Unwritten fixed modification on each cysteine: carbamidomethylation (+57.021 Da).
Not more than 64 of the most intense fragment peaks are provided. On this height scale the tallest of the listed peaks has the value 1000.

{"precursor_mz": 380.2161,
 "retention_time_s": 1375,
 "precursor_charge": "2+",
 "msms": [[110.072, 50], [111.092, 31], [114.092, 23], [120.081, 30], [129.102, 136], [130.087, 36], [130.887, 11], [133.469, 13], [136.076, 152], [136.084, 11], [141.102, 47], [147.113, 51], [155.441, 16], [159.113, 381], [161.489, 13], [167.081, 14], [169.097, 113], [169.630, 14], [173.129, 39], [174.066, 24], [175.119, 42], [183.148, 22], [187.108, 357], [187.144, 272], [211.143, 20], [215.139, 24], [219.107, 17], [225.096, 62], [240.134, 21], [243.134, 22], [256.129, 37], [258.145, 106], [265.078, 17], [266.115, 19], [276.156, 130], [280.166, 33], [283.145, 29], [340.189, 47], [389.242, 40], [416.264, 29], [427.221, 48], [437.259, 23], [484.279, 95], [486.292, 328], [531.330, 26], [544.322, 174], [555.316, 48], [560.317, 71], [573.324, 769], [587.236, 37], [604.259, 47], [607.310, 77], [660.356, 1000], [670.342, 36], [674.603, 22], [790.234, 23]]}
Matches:
- VSSPIEK | 99%
Theoretical neutral mass: 758.4174 Da | Protein: Serine/threonine-protein phosphatase 2A regulatory subunit B'' subunit alpha (PPP2R3A, Q06190) | Residues: 560-566 | Order not shown by the fragments: none
Matched peaks: [(660.356, "y6"), (573.324, "y5"), (159.113, "a2"), (187.108, "b2"), (486.292, "y4"), (129.102, "y1-H2O"), (276.156, "y2"), (169.097, "b2-H2O"), (258.145, "y2-H2O"), (484.279, "b5"), (147.113, "y1"), (555.316, "y5-H2O"), (427.221, "int(SPIE)"), (340.189, "int(PIE)"), (389.242, "y3"), (256.129, "b3-H2O"), (130.087, "y1-NH3"), (215.139, "int(IE-CO)"), (183.148, "int(PI-CO)"), (243.134, "int(IE)"), (211.143, "int(PI)")]

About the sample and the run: The sample material stems from Homo sapiens. For digestion, trypsin was used. Which fragmentation method? HCD.